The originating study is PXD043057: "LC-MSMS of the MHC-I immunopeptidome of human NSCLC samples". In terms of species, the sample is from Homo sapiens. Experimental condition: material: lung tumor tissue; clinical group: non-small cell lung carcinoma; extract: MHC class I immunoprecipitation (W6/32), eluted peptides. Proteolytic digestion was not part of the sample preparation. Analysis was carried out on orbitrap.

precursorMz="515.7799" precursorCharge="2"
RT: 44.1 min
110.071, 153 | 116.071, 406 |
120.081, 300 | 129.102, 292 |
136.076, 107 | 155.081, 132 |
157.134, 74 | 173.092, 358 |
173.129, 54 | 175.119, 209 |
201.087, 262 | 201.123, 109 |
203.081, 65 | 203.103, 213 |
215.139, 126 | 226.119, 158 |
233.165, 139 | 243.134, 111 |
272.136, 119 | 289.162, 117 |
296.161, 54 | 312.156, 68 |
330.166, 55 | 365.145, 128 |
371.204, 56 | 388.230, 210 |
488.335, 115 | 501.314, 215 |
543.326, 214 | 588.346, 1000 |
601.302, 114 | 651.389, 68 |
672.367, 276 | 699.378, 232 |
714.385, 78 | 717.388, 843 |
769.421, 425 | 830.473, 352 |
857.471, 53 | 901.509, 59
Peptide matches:
- EALESLVNR, probability 99%
PTMs: none
Elemental formula: C43H75N13O16
Theoretical neutral mass: 1029.5455 Da
Intensity explained: 57%
Bonds covered: 8 of 8
Protein match: Inverted formin-2 (INF2, Q27J81)
Species: Homo sapiens
Precursor neutral mass: 1029.545 Da
Order taken from the database: none
Annotated peaks:
y1: 175.119
y2: 289.162
y3: 388.230
y4: 501.314
y5: 588.346
y6: 717.388
y7: 830.473
y8: 901.509
b2: 201.087
y2-NH3: 272.136
y3-NH3: 371.204
y6-H2O: 699.378
b3-H2O: 296.161
a2: 173.092
int SL-CO: 173.129
int SL: 201.123
int LE-CO: 215.139
int LE: 243.134
int LES-H2O: 312.156
int LES: 330.166